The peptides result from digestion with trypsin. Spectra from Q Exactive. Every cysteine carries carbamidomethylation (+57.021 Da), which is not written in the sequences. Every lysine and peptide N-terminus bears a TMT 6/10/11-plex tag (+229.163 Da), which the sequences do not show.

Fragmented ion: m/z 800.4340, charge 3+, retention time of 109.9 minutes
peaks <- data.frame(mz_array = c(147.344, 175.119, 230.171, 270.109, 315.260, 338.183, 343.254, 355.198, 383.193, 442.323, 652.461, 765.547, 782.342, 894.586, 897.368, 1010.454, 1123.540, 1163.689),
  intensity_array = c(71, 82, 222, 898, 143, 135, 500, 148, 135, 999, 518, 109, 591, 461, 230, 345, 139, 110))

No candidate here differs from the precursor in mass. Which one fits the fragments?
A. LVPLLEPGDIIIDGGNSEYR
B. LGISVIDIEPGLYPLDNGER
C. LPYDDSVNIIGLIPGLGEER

The peptide is LVPLLEPGDIIIDGGNSEYR (A).

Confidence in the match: near certain, 99%
Ions assigned: 175.119 y1 | 230.171 tag ion | 270.109 internal-PGD | 315.260 a1 | 338.183 y2 | 343.254 b1 | 383.193 internal-PGDI | 442.323 b2 | 652.461 b4 | 765.547 b5 | 782.342 y7 | 894.586 b6 | 897.368 y8 | 1010.454 y9 | 1123.540 y10 | 1163.689 b9